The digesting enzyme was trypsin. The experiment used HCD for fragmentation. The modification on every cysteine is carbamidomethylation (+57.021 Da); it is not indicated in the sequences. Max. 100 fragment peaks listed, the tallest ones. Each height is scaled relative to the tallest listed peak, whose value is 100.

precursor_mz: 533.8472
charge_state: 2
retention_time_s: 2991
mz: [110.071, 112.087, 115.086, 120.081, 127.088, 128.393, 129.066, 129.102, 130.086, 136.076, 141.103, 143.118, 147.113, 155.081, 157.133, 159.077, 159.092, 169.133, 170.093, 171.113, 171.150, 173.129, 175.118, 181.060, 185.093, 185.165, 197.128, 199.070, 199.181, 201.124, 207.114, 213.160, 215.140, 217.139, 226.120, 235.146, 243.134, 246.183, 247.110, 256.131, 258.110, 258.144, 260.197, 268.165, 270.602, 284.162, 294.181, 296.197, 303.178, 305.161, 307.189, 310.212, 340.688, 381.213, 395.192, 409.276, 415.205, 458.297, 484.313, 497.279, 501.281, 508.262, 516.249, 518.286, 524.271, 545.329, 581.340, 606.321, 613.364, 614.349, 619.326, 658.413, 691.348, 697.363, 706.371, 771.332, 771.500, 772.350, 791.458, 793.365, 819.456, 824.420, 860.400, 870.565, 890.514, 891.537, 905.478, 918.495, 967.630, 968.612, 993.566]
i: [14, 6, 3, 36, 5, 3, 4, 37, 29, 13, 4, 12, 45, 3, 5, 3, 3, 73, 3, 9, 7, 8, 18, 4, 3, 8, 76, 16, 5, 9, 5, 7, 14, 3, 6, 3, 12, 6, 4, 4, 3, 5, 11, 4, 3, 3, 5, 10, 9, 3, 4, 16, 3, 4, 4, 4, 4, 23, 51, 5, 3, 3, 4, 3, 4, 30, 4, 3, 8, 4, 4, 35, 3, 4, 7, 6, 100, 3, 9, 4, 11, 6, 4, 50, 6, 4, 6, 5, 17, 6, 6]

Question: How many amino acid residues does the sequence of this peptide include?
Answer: Length: 10 residues.

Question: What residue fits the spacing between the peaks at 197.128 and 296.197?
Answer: Observed difference: 99.069. Matching residue: valine (V). Residue mass: 99.068.

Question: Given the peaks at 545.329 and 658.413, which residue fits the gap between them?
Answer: The match is leucine or isoleucine (L/I): gap 113.084, residue mass 113.084.

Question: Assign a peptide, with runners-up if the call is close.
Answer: VPVLISPTLK
Conf.: confident

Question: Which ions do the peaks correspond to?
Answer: y1-18 (129.102); y1-17 (130.086); y1 (147.113); a2 (169.133); internal-IS-28 (173.129); internal-SP (185.093); internal-VL-28 (185.165); b2 (197.128); internal-IS (201.124); internal-VL (213.160); internal-TL (215.140); y2 (260.197); b3 (296.197); internal-PVL (310.212); b4 (409.276); y4 (458.297); y9(2+) (484.313); y5 (545.329); y6 (658.413); y7 (771.500); y8 (870.565)

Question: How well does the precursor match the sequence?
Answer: The mass error is +0.1 ppm, as the calculated m/z is 533.8472.

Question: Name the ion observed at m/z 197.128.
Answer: The ion b2 accounts for m/z 197.128: the first 2 residues (VP), charge 1+.

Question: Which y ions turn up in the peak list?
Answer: y1, y2, y4, y5, y6, y7, y8 and y9.

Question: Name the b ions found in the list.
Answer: b2, b3 and b4.